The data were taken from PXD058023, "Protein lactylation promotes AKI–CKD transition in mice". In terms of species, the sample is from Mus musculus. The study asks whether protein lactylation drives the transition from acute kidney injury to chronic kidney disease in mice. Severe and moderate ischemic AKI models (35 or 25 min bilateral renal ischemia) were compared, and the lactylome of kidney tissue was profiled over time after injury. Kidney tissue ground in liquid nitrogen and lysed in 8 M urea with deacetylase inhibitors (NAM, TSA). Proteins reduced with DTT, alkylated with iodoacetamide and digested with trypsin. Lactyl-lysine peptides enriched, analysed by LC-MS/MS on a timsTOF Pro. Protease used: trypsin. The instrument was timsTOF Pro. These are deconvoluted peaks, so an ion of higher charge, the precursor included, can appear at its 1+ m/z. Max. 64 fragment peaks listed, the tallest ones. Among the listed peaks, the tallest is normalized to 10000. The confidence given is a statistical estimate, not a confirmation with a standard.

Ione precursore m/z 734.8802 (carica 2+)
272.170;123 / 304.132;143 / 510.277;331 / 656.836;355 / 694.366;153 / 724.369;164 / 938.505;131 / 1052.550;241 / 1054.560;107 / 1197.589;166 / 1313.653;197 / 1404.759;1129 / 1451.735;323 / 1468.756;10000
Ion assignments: 272.170 (y2) | 304.132 (b3) | 510.277 (y4) | 656.836 (y10++) | 724.369 (y6) | 938.505 (y7) | 1052.550 (y8) | 1197.589 (b10) | 1468.756 (parent)
First choice: GVM(ox)INK(hib)DVTHPR - 40%; something unlisted - 60%
Measured neutral mass: 1467.746 Da